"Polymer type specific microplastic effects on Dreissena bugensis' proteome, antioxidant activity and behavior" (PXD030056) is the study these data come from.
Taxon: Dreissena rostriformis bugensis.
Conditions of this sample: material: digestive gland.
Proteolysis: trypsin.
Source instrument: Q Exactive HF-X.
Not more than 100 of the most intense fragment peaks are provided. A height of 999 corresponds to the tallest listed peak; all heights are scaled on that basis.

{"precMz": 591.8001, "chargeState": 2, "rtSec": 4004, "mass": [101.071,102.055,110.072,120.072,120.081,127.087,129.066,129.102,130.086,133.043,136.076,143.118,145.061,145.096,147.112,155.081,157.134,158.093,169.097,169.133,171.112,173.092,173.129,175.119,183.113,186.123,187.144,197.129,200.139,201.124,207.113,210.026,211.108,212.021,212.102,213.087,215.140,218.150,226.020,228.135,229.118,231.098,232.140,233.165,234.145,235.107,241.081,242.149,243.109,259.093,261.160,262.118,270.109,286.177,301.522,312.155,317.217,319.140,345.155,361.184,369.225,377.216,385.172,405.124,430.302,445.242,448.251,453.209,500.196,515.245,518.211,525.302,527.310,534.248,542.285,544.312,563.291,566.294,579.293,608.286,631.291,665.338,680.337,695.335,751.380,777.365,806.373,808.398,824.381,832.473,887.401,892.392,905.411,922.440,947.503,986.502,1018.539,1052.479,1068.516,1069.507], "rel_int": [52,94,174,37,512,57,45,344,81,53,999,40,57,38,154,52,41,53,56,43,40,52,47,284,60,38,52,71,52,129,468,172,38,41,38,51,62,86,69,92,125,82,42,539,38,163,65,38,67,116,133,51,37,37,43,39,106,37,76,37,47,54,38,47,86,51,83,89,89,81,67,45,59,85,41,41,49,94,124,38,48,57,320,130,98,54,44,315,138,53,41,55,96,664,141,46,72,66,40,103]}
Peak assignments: y1 = 175.119, y3 = 377.216, y4 = 448.251, y5 = 579.293, y6 = 680.337, y7 = 751.380, y8 = 808.398, y9 = 922.440, y10 = 1069.507, b2 = 261.160, y1-NH3 = 158.093, y9-NH3 = 905.411, y9-NH3 2+ = 453.209, y10-NH3 = 1052.479, a2 = 233.165, internal NGA = 243.109, internal FNG = 319.140, immonium F = 120.081
Candidate peptides:
1. LFNGATMATTR, 99%
PTMs: none | Elemental formula: C50H83N15O16S | Bonds covered: 9 of 10 | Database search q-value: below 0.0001 | Stretches of unproven order: none